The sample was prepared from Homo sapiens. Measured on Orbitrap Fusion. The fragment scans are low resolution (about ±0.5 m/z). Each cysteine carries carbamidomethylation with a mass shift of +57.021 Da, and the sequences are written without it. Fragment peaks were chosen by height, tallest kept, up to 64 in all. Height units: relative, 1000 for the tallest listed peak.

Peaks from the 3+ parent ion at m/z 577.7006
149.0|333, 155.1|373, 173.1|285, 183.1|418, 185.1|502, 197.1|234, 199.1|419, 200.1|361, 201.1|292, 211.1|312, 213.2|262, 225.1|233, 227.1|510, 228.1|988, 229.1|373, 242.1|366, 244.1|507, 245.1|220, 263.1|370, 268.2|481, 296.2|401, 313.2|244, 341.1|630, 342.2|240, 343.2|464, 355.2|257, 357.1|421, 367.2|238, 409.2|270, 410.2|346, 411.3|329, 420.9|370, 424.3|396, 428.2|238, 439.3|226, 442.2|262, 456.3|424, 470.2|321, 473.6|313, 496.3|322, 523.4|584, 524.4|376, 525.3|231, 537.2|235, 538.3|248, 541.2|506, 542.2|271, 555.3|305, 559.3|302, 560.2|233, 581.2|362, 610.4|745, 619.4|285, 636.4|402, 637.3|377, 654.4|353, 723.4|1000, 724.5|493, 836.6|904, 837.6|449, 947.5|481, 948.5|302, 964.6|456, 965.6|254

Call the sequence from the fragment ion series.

The precursor sits at m/z 577.7006 with charge 3+, so the neutral mass is 1730.080 Da.

Beginning at water plus a proton (19.018), read the y ions from the C-terminus:
y(n) 155.1: +136.1 = a stretch that the mass alone does not identify
y(n) 268.2: +113.1 = L/I
y(n) 367.2: +99.0 = V
y(n) 496.3: +129.1 = E
y(n) 610.4: +114.1 = N
y(n) 723.4: +113.0 = L/I
y(n) 836.6: +113.2 = L/I
y(n) 964.6: +128.0 = K/Q
Last y ion to MH+: 766.5 = a stretch that the mass alone does not identify

b ladder, read from the N-terminal end, beginning with a proton (1.007):
b2 228.1: +227.1 = possibly A + R, or K/Q + V, or L/I + N (order not shown)
b3 341.1: +113.0 = L/I
b5 555.3: +214.2 = possibly D + V, or L/I + T (order not shown)
b6 654.4: +99.1 = V

The complement of y 964.6 lies 113.1 from b 654.4: L/I

Result: <227.1>L<214.2>VL(K/Q)LLNEVL<136.1>, incomplete where a mass is shown. Any L could be I.

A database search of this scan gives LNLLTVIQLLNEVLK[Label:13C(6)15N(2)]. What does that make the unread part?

LN accounts for the 227.1 gap (calc. 227.127).
LT accounts for the 214.2 gap (calc. 214.132).
K[Label:13C(6)15N(2)] accounts for the 136.1 gap (calc. 136.109).
Whole peptide: calculated 1730.080 Da, measured 1730.080.

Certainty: 99%
Peaks accounted for: 155.1 [y(1)] | 228.1 [b(2)] | 268.2 [y(2)] | 313.2 [a(3)] | 341.1 [b(3)] | 367.2 [y(3)] | 439.3 [b(8)-H2O++] | 496.3 [y(4)] | 537.2 [b(5)-H2O] | 538.3 [b(5)-NH3] | 555.3 [b(5)] | 610.4 [y(5)] | 636.4 [b(6)-H2O] | 654.4 [b(6)] | 723.4 [y(6)] | 724.5 [y(6) isotope] | 836.6 [y(7)] | 837.6 [y(7) isotope] | 964.6 [y(8)] | 965.6 [y(8) isotope]